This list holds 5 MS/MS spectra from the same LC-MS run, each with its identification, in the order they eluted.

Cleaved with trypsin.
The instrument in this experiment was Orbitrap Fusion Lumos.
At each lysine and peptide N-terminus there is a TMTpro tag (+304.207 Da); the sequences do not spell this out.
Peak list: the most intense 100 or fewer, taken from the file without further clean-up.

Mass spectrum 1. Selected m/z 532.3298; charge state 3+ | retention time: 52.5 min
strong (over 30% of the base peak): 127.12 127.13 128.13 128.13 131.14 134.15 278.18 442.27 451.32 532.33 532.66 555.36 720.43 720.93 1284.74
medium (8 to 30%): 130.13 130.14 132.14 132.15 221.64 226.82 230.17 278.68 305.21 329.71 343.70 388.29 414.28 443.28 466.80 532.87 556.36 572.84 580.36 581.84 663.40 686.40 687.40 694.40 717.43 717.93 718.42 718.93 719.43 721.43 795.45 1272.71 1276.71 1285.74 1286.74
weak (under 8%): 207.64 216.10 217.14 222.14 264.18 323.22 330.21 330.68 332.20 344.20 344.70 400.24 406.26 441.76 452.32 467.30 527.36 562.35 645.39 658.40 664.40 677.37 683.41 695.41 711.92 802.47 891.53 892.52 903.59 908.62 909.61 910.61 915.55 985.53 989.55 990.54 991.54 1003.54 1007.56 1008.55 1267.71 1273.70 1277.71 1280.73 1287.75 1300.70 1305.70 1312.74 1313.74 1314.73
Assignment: TLGSLRPDK, 0.90
Mass error: -1.5 ppm
Residues whose order the peaks leave open: L2-S4, L5-R6, P7-D8
Explained peaks:
451.32: y1
332.20: y3^2
406.26: b1
663.40: b4
466.80: b6^2
572.84: b8^2
802.47: y4-NH3
645.39: b4-H2O
915.55: b6-NH3
532.33: p^3
305.21: whole tag
127.12: tag reporter
127.13: tag reporter
128.13: tag reporter
128.13: tag reporter
130.13: tag reporter
130.14: tag reporter
131.14: tag reporter
132.14: tag reporter
132.15: tag reporter
134.15: tag reporter
452.32: y1 isotope
467.30: b6^2 isotope
532.66: p^3 isotope
664.40: b4 isotope

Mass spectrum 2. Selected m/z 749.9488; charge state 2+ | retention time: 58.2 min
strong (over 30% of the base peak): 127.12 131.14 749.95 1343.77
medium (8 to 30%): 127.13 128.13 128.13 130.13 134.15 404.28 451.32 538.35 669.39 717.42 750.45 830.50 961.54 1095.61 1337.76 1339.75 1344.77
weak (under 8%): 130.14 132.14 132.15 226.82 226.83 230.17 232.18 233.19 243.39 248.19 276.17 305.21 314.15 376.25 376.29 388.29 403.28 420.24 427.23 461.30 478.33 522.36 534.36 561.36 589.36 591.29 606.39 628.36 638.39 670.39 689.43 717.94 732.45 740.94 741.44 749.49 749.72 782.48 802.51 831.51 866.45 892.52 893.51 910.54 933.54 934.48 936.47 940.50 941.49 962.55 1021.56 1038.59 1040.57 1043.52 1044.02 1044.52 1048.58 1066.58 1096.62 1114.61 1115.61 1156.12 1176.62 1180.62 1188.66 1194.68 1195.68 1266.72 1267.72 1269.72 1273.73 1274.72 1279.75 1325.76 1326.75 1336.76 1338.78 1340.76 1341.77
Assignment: VGQQLMSK, 0.99
Mass error: -0.3 ppm
Residues whose order the peaks leave open: none
Explained peaks:
451.32: y1
538.35: y2
669.39: y3
782.48: y4
910.54: y5
1038.59: y6
1095.61: y7
404.28: b1
461.30: b2
589.36: b3
717.42: b4
830.50: b5
961.54: b6
1048.58: b7
892.52: y5-H2O
893.51: y5-NH3
1021.56: y6-NH3
376.29: a1
561.36: a3
689.43: a4
802.51: a5
933.54: a6
740.94: p-H2O^2
741.44: p-NH3^2
749.95: p^2
314.15: internal GQQ
427.23: internal GQQL
305.21: whole tag
127.12: tag reporter
127.13: tag reporter
128.13: tag reporter
128.13: tag reporter
130.13: tag reporter
130.14: tag reporter
131.14: tag reporter
132.14: tag reporter
132.15: tag reporter
134.15: tag reporter
670.39: y3 isotope
750.45: p^2 isotope
831.51: b5 isotope
962.55: b6 isotope
1096.62: y7 isotope

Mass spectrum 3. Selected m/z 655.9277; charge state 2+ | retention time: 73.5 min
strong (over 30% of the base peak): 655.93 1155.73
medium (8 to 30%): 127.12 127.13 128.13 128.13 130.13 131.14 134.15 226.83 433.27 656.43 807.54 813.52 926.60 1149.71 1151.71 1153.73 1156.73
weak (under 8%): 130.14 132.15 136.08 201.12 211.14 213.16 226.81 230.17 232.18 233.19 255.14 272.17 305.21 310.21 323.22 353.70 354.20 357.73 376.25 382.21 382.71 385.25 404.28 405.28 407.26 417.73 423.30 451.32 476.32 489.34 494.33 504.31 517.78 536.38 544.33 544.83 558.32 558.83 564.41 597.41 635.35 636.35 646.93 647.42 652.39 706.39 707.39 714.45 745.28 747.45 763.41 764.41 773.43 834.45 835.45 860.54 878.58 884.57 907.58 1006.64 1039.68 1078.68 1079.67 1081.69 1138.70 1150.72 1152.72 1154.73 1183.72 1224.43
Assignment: QAPLVLIPR, 0.99
Mass error: +0.2 ppm
Residues whose order the peaks leave open: P3-L4, P8-R9
Explained peaks:
272.17: y2
385.25: y3
597.41: y5
807.54: y7
878.58: y8
433.27: b1
504.31: b2
714.45: b4
813.52: b5
926.60: b6
1039.68: b7
255.14: y2-NH3
405.28: a1
476.32: a2
647.42: p-NH3^2
655.93: p^2
310.21: internal PLV
423.30: internal PLVL
536.38: internal PLVLI
305.21: whole tag
127.12: tag reporter
127.13: tag reporter
128.13: tag reporter
128.13: tag reporter
130.13: tag reporter
130.14: tag reporter
131.14: tag reporter
132.15: tag reporter
134.15: tag reporter
656.43: p^2 isotope

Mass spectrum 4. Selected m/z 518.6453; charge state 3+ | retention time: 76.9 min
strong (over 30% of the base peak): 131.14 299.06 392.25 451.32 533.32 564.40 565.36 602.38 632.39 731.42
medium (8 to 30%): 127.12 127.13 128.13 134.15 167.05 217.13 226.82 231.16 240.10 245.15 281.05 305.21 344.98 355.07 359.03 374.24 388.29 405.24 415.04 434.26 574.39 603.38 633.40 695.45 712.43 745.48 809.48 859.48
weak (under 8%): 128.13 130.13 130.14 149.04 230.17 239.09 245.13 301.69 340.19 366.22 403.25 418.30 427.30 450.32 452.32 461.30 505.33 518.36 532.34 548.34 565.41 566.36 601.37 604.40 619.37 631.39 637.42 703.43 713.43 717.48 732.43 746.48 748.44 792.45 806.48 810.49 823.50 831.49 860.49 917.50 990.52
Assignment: SPLEQMLK, 0.99
Mass error: -0.2 ppm
Residues whose order the peaks leave open: P2-L3
Explained peaks:
451.32: y1
564.40: y2
695.45: y3
823.50: y4
392.25: b1
602.38: b3
731.42: b4
859.48: b5
990.52: b6
806.48: y4-NH3
461.30: a2
574.39: a3
703.43: a4
831.49: a5
340.19: internal PLE
305.21: whole tag
127.12: tag reporter
127.13: tag reporter
128.13: tag reporter
128.13: tag reporter
130.13: tag reporter
130.14: tag reporter
131.14: tag reporter
134.15: tag reporter
452.32: y1 isotope
565.41: y2 isotope
603.38: b3 isotope
732.43: b4 isotope
860.49: b5 isotope
Apparently also in the isolation window: EVVLPFNK (3+), giving b2 533.32, y2 565.36, b3 632.39, y3 712.43, b4 745.48, y4 809.48

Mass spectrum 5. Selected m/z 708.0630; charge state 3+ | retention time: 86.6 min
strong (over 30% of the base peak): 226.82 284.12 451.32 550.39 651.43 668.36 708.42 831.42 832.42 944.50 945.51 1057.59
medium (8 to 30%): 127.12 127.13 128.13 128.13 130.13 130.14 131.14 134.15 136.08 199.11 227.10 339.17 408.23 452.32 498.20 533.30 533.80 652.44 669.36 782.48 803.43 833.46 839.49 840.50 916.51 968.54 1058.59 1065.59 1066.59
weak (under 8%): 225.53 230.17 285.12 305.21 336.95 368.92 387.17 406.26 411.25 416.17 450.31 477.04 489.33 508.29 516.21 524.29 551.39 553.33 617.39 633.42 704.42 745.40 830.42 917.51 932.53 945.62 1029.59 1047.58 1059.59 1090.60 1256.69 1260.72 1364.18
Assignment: TFDYLLPEGMTVK, 0.99
Mass error: -0.3 ppm
Residues whose order the peaks leave open: none
Explained peaks:
451.32: y1
550.39: y2
651.43: y3
782.48: y4
839.49: y5
968.54: y6
1065.59: y7
533.30: y7^2
406.26: b1
553.33: b2
668.36: b3
831.42: b4
944.50: b5
1057.59: b6
633.42: y3-H2O
411.25: y5-H2O^2
1047.58: y7-H2O
524.29: y7-H2O^2
803.43: a4
916.51: a5
1029.59: a6
199.11: internal PE-CO
227.10: internal PE
284.12: internal PEG
516.21: internal PEGMT
136.08: immonium Y
305.21: whole tag
127.12: tag reporter
127.13: tag reporter
128.13: tag reporter
128.13: tag reporter
130.13: tag reporter
130.14: tag reporter
131.14: tag reporter
134.15: tag reporter
285.12: internal PEG isotope
452.32: y1 isotope
533.80: y7^2 isotope
551.39: y2 isotope
652.44: y3 isotope
669.36: b3 isotope
832.42: b4 isotope
840.50: y5 isotope
917.51: a5 isotope
945.51: b5 isotope
1058.59: b6 isotope
1059.59: b6 2nd isotope
1066.59: y7 isotope